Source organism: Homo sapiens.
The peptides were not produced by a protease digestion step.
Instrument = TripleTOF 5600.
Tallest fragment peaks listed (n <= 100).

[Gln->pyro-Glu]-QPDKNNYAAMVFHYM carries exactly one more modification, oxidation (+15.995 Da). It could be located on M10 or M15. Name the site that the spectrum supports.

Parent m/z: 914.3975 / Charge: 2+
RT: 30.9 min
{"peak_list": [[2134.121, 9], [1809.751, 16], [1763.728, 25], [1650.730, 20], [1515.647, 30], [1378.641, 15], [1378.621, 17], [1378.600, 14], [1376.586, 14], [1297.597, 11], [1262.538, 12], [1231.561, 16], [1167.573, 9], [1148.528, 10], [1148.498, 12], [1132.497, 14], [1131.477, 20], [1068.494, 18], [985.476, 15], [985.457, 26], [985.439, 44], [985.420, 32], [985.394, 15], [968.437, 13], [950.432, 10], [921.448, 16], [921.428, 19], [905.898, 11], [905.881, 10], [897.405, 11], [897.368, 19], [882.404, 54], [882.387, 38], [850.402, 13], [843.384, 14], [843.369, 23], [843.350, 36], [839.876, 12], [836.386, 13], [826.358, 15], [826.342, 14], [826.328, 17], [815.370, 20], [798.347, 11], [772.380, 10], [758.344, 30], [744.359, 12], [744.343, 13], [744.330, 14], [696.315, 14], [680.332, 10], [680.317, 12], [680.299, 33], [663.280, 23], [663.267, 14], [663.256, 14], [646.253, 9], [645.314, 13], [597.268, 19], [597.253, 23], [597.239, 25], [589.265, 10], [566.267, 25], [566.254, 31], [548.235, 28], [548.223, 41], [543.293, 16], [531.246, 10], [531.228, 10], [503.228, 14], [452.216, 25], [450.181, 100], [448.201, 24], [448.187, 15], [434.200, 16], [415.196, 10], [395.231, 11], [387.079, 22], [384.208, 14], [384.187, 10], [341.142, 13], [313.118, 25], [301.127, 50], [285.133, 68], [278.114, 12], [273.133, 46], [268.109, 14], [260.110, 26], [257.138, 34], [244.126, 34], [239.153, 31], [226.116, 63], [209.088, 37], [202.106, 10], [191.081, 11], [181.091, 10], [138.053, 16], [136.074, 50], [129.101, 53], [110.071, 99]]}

M10 fits y3 at 450.181, b13++ at 758.344 and b13 at 1515.647; the alternative, M15, fails to. It sits on M10: [Gln->pyro-Glu]-QPDKNNYAAM[Oxidation]VFHYM.

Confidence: high, 99%
Marked peaks: [(313.118, "y2"), (450.181, "y3"), (597.253, "y4"), (696.315, "y5"), (843.350, "y6"), (985.420, "y8"), (1148.498, "y9"), (1262.538, "y10"), (1376.586, "y11"), (209.088, "b2"), (452.216, "b4"), (566.254, "b5"), (680.299, "b6"), (843.369, "b7"), (985.439, "b9"), (1132.497, "b10"), (1231.561, "b11"), (1378.600, "b12"), (1515.647, "b13"), (758.344, "b13++"), (839.876, "b14++"), (850.402, "y7-CH4SO"), (921.428, "y8-CH4SO"), (744.330, "y12-NH3++"), (191.081, "b2-H2O"), (434.200, "b4-H2O"), (548.235, "b5-H2O"), (663.267, "b6-NH3"), (826.342, "b7-NH3"), (897.368, "b8-NH3"), (968.437, "b9-NH3"), (181.091, "a2"), (815.370, "a7"), (882.404, "prec-CH4SO++"), (905.881, "prec-NH3++"), (384.208, "internal-VFH"), (448.201, "internal-FHY"), (531.246, "internal-M[Oxidation]VFH"), (110.071, "immonium H"), (136.074, "immonium Y")]